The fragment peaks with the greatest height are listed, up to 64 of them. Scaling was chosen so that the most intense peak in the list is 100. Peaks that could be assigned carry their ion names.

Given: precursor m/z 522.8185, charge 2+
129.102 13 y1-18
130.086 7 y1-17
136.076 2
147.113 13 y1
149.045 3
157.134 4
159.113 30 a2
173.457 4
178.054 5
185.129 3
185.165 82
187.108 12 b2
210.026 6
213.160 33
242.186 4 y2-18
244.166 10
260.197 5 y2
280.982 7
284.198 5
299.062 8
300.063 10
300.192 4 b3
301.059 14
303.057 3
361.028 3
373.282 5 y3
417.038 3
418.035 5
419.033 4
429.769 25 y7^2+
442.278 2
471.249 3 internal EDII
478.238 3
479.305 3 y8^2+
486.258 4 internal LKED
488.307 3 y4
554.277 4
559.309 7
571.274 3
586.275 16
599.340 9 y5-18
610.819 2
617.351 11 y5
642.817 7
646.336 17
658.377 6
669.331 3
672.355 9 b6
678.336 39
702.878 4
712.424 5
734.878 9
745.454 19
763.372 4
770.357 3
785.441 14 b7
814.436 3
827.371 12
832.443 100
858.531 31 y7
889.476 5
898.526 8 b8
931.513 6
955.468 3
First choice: SVLKEDIIK
Estimated probability: 99%
Mods: none
Calculated monoisotopic mass: 1043.6227 Da
Explained intensity: 30%
Bonds covered: 8 of 8
Taxon: Dehalococcoides mccartyi
Precursor neutral mass: 1043.622 Da

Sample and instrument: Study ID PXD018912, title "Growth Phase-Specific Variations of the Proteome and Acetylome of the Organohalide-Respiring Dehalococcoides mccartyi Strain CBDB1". The sample derives from Dehalococcoides mccartyi CBDB1. Conditions of this sample: strain: CBDB1; material: cells; medium: carbonate-buffered synthetic medium with acetate, hydrogen and 1,2,3-trichlorobenzene. The proteins had been digested by trypsin.